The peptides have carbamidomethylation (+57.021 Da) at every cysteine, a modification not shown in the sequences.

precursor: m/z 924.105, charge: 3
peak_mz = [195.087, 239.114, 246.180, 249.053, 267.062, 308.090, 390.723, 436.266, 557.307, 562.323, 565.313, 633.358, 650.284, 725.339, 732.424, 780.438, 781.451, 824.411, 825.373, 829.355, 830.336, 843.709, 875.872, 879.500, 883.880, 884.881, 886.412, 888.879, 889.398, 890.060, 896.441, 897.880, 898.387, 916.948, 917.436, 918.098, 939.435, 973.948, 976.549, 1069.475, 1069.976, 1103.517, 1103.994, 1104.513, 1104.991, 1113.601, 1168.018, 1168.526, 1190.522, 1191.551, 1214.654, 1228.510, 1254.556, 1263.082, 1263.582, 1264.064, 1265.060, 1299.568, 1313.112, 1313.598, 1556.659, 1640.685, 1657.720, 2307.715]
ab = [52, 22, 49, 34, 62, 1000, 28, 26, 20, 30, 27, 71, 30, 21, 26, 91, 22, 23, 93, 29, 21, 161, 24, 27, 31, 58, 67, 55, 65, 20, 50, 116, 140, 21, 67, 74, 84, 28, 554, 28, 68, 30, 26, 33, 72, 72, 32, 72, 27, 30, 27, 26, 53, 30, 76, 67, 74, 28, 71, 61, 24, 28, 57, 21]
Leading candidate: IKGHECVDCEAQETHPFVATSQVK
Estimated probability: 0.99
Backbone bonds with an ion: 17 of 23
Order taken from the database: G3-H4, C9-E10, Q12-E13, T20-Q22, V23-K24
Peak annotations: 195.09: internal GH, 239.11: internal TH, 246.18: y2+, 436.27: b4+, 557.31: y10++, 562.32: y5+, 565.31: b5+, 633.36: y6+, 650.28: b11++, 725.34: b6+, 732.42: y7+, 824.41: b7+, 829.36: b14++, 843.71: y22+++, 879.50: y8+, 886.41: y23+++, 888.88: b15-H2O++, 897.88: b15++, 898.39: b15++ 13C, 918.10: p-H2O+++, 939.44: b8+, 973.95: y17++, 976.55: y9+, 1069.48: b18++, 1069.98: b18++ 13C, 1103.52: y19++, 1104.99: b19++, 1113.60: y10+, 1168.02: y20++, 1168.53: y20++ 13C, 1190.52: b21-NH3++, 1214.65: y11+, 1228.51: b10+, 1254.56: b22-NH3++, 1263.08: b22++, 1263.58: b22++ 13C, 1265.06: y22++, 1299.57: b11+, 1556.66: b13+, 1640.69: b14-NH3+, 1657.72: b14+

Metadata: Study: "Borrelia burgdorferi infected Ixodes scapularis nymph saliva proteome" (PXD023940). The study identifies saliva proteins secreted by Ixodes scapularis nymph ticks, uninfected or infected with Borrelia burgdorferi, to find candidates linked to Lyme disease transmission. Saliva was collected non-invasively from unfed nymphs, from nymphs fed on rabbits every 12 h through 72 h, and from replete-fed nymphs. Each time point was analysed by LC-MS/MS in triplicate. Sample details: organism: Ixodes scapularis; material: saliva. Digestion of the proteins employed trypsin. Acquired on Q Exactive.